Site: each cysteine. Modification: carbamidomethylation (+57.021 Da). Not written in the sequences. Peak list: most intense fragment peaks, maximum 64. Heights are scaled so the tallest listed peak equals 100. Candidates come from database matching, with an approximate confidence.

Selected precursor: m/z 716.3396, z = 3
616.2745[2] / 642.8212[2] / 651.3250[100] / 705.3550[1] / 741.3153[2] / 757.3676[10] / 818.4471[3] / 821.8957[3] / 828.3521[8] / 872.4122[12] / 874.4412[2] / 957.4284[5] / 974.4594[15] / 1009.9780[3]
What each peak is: y7 705.3550, y8 818.4471, y12^2 651.3250, y14^2 757.3676, y15^2 821.8957, y16^2 872.4122, y18^2 974.4594, y19^2 1009.9780, y12-17^2 642.8212, b6-18 616.2745, b8-18 828.3521
Leading candidate: QAGFTEPDPRDDLSGTDVAR
Confidence: fairly confident, 90%
Modifications: none; Molecular formula: C89H139N27O35; Calculated monoisotopic mass: 2145.9927 Da; Precursor error: +2.0 ppm; Neutral mass: 2145.997 Da; Residues the ladder does not order: G3-F4, P7-D8, P9-D12, S14-R20

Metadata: The sample was obtained from Arabidopsis thaliana. Sample details: material: rosette leaf, StrepTactin affinity eluate. Protein cleavage by trypsin. The measurements were made on Q Exactive.